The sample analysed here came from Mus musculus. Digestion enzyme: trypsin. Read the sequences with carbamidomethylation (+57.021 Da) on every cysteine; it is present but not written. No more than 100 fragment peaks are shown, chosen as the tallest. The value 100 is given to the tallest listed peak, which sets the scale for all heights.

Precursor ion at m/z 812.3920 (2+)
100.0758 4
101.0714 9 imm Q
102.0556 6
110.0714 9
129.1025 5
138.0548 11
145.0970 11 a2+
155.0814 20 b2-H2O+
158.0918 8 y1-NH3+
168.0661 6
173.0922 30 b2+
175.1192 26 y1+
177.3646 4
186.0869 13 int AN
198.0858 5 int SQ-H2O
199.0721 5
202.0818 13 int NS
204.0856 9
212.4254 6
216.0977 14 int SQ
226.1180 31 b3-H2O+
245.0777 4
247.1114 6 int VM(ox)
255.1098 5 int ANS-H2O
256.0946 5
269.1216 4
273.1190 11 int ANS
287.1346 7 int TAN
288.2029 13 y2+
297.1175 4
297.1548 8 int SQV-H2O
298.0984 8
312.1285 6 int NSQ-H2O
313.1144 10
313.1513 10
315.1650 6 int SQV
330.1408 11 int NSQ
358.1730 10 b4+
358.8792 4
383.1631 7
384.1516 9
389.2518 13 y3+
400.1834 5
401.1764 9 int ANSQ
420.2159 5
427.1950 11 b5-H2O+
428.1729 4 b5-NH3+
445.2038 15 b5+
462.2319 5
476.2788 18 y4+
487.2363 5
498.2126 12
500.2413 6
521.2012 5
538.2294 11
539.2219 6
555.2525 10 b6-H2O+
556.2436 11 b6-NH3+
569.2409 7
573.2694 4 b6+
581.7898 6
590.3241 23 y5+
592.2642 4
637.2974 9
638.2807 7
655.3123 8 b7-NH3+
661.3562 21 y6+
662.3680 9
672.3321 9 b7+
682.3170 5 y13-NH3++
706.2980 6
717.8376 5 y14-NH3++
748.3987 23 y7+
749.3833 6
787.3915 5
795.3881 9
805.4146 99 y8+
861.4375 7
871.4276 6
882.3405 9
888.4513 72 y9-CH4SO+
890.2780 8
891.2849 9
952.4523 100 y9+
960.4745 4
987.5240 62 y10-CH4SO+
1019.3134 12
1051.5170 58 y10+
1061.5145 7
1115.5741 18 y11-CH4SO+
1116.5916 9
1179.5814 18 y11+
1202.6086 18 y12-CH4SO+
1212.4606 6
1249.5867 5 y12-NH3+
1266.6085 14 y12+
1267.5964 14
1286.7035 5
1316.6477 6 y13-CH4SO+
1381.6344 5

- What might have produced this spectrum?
  ATANSQVM(ox)GSANSTLR
Match confidence: 99%
Other candidates: n/a